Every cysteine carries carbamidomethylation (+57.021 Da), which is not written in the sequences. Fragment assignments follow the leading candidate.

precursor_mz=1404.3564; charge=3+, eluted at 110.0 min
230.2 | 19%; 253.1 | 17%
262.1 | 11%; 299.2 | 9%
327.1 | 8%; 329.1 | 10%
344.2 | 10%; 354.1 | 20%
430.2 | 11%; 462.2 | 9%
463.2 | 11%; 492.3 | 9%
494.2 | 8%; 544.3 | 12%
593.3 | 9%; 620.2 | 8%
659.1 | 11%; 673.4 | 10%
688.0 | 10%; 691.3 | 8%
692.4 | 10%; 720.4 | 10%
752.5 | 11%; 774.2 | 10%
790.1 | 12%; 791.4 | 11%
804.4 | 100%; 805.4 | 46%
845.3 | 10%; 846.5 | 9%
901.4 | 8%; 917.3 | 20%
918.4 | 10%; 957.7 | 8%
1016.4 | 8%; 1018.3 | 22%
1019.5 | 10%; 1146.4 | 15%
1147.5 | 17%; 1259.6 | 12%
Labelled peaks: [(329.1, "y3 +GPR"), (430.2, "y4 +T"), (544.3, "y5 +N"), (804.4, "y7 +PY"), (917.3, "y8 +L"), (1018.3, "y9 +T"), (1146.4, "y10 +Q"), (1259.6, "y11 +I"), (253.1, "b2 +DH"), (354.1, "b3 +T"), (720.4, "b6 +PLR"), (752.5, "b12++"), (901.4, "b15++ +IGQ"), (692.4, "a6"), (805.4, "y7 isotope"), (918.4, "y8 isotope"), (1019.5, "y9 isotope")]
Proposed peptide: DHTPLRPLEEEWIGQLDNMSVYDNVIQTLPYNTGPR (90%)
PTMs: none; Mass error: +1.0 ppm; Matched intensity: 60%; Bonds covered: 13 of 35; Protein: Uncharacterized protein (SPN3US_0032, G5DEC5); Protein's organism: Salmonella phage

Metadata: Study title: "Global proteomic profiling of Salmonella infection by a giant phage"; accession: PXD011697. This one is from Salmonella phage SPN3US. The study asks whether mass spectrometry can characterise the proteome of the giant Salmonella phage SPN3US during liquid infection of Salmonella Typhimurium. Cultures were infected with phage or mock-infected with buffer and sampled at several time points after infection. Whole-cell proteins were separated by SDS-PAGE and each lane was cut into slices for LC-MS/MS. Recorded for this sample: material: cells; medium: M9CA medium with glucose. Enzymatic digestion was performed using trypsin. MS used: Orbitrap Fusion Lumos. Fragment m/z values are accurate only to about 0.5.